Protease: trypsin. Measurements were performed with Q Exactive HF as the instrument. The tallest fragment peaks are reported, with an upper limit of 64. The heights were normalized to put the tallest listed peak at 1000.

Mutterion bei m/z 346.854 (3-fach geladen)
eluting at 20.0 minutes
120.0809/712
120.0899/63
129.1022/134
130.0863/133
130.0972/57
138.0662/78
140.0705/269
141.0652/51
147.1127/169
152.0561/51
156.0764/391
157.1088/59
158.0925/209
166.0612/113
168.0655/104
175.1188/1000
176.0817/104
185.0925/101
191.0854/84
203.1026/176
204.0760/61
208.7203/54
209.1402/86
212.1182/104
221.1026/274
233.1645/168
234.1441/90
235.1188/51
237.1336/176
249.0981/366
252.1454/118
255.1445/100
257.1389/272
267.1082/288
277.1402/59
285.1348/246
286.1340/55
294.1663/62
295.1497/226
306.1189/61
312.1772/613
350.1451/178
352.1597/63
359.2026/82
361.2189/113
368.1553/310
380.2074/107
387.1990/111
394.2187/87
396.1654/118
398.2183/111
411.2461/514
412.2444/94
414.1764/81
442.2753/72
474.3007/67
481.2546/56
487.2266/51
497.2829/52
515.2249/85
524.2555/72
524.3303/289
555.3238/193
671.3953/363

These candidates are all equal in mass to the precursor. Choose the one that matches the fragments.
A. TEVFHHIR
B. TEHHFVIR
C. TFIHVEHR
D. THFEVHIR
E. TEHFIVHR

The answer is E. Count of matched b and y ions: 1 for A, 3 for B, 2 for C, 3 for D and 7 for E.

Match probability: 99%
Ions assigned: 175.1188 = y1 | 312.1772 = y2 | 411.2461 = y3 | 524.3303 = y4 | 671.3953 = y5 | 368.1553 = b3 | 515.2249 = b4 | 157.1088 = y1-H2O | 158.0925 = y1-NH3 | 294.1663 = y2-H2O | 295.1497 = y2-NH3 | 394.2187 = y3-NH3 | 350.1451 = b3-H2O | 203.1026 = a2 | 487.2266 = a4 | 209.1402 = int(VH-CO) | 237.1336 = int(VH) | 249.0981 = int(EH-H2O) | 257.1389 = int(HF-CO) | 267.1082 = int(EH) | 285.1348 = int(HF) | 396.1654 = int(EHF-H2O) | 398.2183 = int(HFI) | 414.1764 = int(EHF) | 497.2829 = int(HFIV) | 120.0809 = imm(F)